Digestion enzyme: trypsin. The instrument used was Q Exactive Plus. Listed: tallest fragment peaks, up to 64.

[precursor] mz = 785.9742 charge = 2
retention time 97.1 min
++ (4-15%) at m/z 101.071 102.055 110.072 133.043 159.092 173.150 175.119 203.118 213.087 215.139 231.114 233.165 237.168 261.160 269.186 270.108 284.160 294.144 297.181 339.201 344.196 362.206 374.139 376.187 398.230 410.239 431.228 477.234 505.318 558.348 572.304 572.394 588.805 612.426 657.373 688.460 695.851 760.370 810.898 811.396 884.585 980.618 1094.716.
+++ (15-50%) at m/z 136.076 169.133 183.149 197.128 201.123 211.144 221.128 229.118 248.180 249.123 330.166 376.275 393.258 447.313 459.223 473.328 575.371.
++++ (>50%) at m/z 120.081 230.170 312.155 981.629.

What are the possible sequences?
{"DLTFLPVPIQAK[TMT6plex]": "99%"}

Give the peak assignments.
376.275 (y1+) | 447.313 (y2+) | 575.371 (y3+) | 688.460 (y4+) | 884.585 (y6+) | 981.629 (y7+) | 1094.716 (y8+) | 229.118 (b2+) | 330.166 (b3+) | 477.234 (b4+) | 558.348 (y3-NH3+) | 312.155 (b3-H2O+) | 459.223 (b4-H2O+) | 572.304 (b5-H2O+) | 201.123 (a2+) | 169.133 (PV-CO internal) | 183.149 (LP-CO internal) | 197.128 (PV internal) | 211.144 (LP internal) | 215.139 (LT internal) | 221.128 (TF-CO internal) | 231.114 (TF-H2O internal) | 233.165 (FL-CO internal) | 249.123 (TF internal) | 261.160 (FL internal) | 339.201 (PIQ internal) | 344.196 (LTF-H2O internal) | 362.206 (LTF internal) | 410.239 (PIQA internal) | 101.071 (immonium Q) | 120.081 (immonium F) | 230.170 (whole tag)

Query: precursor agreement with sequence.
Since the calculated m/z is 785.9739, the error works out to +0.3 ppm.

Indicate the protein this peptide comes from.
Angiotensinogen (AGT, A0A8C0NFU3), residues 117 to 128 (shared; other genes: 1).

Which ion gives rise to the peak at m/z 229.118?
The ion at m/z 229.118 is b2+, corresponding to the first 2 residues (DL), charge 1+.